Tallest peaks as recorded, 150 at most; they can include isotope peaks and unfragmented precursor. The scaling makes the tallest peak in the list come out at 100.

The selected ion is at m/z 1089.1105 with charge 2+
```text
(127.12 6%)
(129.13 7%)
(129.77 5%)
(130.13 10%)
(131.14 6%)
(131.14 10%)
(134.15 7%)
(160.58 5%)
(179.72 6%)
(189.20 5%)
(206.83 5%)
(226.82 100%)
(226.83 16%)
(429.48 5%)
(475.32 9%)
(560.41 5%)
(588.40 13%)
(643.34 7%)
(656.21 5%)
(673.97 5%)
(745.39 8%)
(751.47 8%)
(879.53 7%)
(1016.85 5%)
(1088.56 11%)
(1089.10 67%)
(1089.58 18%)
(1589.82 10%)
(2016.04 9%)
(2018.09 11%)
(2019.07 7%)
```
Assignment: [+304.2071]-LGIYQINVESLPELER
Probability correct: 90%
Bond coverage: 5 of 15
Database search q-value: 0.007
Organism: Bdellovibrio bacteriovorus
Observed mass: 2176.206 Da
Order not fixed by the main ion series: L1-G2, I6-L11, P12-R16
Peak labels: y5 (643.34); y13 (1589.82); b2 (475.32); b3 (588.40); b4 (751.47); b5 (879.53); a3 (560.41); precursor^2 (1089.10); reporter (127.12); reporter (129.13); reporter (130.13); reporter (131.14); reporter (131.14); reporter (134.15)

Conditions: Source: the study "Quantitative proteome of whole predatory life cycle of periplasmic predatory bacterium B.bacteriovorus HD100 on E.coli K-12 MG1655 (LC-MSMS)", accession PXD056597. The sample material stems from Bdellovibrio bacteriovorus HD100. The study measures the proteome of the predatory bacterium Bdellovibrio bacteriovorus HD100 across its whole predatory life cycle on Escherichia coli K-12 MG1655 prey, sampling from 15 min to 7 h after mixing, plus attack-phase predator and prey-only controls. Each biological replicate (five in total) was TMTpro 18-plex labelled with a pooled reference, then fractionated at high pH before LC-MS/MS. The sample: strain: HD100 and K-12 MG1655; material: cell pellet; genotype: wild type; medium: Ca/HEPES buffer. Proteolysis was carried out with trypsin. Tandem mass spectra were obtained on Orbitrap Fusion Lumos.